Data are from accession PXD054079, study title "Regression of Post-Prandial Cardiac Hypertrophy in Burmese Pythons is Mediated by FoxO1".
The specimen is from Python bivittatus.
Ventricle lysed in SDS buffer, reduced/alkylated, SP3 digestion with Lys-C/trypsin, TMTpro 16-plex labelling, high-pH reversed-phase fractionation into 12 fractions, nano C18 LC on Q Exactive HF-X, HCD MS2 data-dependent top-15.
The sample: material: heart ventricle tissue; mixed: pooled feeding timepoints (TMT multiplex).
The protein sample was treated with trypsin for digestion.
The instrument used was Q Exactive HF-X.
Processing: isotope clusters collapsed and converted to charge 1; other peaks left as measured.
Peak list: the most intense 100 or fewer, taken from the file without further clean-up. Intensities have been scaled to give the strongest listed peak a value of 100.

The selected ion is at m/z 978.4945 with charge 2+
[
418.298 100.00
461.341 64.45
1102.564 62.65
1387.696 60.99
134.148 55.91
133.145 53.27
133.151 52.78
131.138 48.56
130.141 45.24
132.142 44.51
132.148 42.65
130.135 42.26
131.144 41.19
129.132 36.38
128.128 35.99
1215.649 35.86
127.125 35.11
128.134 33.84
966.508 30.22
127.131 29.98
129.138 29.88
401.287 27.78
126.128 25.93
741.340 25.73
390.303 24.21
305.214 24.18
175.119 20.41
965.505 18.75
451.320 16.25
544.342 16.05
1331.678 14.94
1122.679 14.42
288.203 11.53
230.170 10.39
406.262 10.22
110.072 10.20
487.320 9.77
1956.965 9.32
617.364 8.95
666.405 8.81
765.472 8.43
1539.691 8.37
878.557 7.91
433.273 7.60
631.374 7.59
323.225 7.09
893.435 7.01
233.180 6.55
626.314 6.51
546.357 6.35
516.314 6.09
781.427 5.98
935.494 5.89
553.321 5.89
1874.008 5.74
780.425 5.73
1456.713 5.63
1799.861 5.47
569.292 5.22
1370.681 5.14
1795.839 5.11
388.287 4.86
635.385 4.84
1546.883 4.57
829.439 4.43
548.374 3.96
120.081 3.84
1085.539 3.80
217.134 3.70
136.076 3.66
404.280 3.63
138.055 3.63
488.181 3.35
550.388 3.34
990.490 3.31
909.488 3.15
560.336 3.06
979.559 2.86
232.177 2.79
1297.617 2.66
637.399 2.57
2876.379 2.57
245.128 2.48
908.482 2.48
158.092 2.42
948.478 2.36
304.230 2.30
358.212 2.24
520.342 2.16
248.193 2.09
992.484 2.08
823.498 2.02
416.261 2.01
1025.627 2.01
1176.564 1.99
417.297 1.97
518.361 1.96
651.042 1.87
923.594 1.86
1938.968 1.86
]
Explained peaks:
m/z 175.119: y1
m/z 288.203: y2
m/z 401.287: y3
m/z 516.314: y4
m/z 617.364: y5
m/z 780.425: y6
m/z 908.482: y7
m/z 965.505: y8
m/z 1102.564: y9
m/z 1215.649: y10
m/z 1387.696: y12
m/z 418.298: b1
m/z 569.292: b2
m/z 626.314: b3
m/z 741.340: b4
m/z 1176.564: b8
m/z 158.092: y1-NH3
m/z 948.478: y8-NH3
m/z 1085.539: y9-NH3
m/z 1370.681: y12-NH3
m/z 390.303: a1
m/z 110.072: Imm-H
m/z 136.076: Imm-Y
m/z 305.214: tag ion
m/z 126.128: tag reporter
m/z 127.125: tag reporter
m/z 127.131: tag reporter
m/z 128.128: tag reporter
m/z 128.134: tag reporter
m/z 129.132: tag reporter
m/z 129.138: tag reporter
m/z 130.135: tag reporter
m/z 130.141: tag reporter
m/z 131.138: tag reporter
m/z 131.144: tag reporter
m/z 132.142: tag reporter
m/z 132.148: tag reporter
m/z 133.145: tag reporter
m/z 133.151: tag reporter
m/z 134.148: tag reporter
Top hit: [TMTpro]-IC[Trioxidation]GDIHGQYTDLLR (prob. 90%)
Mods: a TMTpro tag on the N-terminus and trioxidation on C2
Calculated monoisotopic mass: 1954.9743 Da
Error: +0.1 ppm
Matched intensity: 73%
Protein match: Serine/threonine-protein phosphatase (PPP1CB, A0A9F2W8J1)